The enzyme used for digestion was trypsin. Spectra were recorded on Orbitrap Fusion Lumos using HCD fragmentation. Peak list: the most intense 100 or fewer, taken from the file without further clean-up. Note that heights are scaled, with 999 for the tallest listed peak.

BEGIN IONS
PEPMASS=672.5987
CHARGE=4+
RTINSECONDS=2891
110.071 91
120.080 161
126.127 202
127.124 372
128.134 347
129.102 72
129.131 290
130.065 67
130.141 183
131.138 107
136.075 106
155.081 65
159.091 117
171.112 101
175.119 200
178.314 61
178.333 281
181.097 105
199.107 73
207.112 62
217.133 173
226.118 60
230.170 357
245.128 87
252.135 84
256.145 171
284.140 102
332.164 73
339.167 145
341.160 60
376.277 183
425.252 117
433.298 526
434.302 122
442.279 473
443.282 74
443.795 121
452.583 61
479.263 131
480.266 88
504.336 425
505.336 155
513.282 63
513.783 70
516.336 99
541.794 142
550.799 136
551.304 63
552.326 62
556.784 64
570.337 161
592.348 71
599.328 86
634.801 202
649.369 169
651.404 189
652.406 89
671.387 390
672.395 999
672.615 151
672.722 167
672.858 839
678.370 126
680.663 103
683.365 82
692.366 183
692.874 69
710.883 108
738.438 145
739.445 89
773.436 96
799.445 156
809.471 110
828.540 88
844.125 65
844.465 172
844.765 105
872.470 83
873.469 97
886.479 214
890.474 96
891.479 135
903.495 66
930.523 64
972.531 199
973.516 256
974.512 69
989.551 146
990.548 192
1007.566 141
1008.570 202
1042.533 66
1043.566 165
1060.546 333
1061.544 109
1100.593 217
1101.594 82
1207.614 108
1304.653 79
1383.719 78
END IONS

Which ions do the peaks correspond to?
120.08 (imm(F)), 126.13 (reporter), 127.12 (reporter), 128.13 (reporter), 129.13 (reporter), 130.14 (reporter), 131.14 (reporter), 159.09 (imm(W)), 175.12 (y1), 226.12 (internal AGP), 230.17 (intact tag), 332.16 (internal PFS), 341.16 (internal GPW), 425.25 (y4-NH3), 442.28 (y4), 443.28 (y4 13C), 513.28 (b8-H2O++), 513.78 (b8-NH3++), 516.34 (b3), 541.79 (b9-H2O++), 550.80 (b9++), 551.30 (b9++ 13C), 570.34 (y5), 599.33 (b10++), 683.37 (b11-H2O++), 692.37 (b11++), 692.87 (b11++ 13C), 773.44 (b5), 799.45 (y7), 844.47 (b6), 886.48 (y8), 972.53 (b7), 973.52 (y9), 974.51 (y9 13C), 1042.53 (y10-H2O), 1043.57 (b8), 1060.55 (y10), 1061.54 (y10 13C), 1100.59 (b9), 1101.59 (b9 13C), 1207.61 (y11), 1304.65 (y12), 1383.72 (b11)

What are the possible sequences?
TGK[TMT6plex]QEAQAGPWPFSSSQTQPAVR (confident, 99%)

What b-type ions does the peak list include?
b3, b5, b6, b7, b8, b9, b10 and b11.

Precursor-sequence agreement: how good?
m/z calculated: 672.5989. Resulting error: -0.3 ppm.